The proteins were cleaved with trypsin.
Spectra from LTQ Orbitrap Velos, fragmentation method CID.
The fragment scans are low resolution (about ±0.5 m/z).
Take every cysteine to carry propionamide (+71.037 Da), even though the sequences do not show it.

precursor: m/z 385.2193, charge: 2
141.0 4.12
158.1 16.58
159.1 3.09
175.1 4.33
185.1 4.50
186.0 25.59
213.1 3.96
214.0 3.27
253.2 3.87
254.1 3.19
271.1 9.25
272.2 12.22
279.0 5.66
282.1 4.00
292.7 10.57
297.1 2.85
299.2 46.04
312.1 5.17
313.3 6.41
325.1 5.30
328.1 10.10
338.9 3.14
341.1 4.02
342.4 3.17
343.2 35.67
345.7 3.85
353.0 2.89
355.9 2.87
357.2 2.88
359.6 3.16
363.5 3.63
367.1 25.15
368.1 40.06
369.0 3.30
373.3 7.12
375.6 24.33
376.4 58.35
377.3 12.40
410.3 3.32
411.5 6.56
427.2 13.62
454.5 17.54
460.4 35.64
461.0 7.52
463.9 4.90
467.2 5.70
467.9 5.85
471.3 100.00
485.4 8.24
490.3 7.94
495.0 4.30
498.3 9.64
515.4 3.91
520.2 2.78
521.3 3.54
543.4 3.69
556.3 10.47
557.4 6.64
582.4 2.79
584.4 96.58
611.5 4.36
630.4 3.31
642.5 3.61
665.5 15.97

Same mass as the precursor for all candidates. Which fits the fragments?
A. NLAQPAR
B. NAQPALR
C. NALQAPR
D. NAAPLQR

Best fit: C
The b and y ion matches total 6 for A, 7 for B, 11 for C and 6 for D.

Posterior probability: 99%
Assignments: 158.1 a2 or y1-NH3 | 175.1 y1 | 186.0 b2 | 271.1 a3 | 272.2 y2 | 282.1 b3-NH3 | 292.7 y5++ | 299.2 b3 | 328.1 y6++ | 343.2 y3 | 376.4 precursor-H2O++ | 410.3 b4-NH3 | 427.2 b4 | 471.3 y4 | 498.3 b5 | 584.4 y5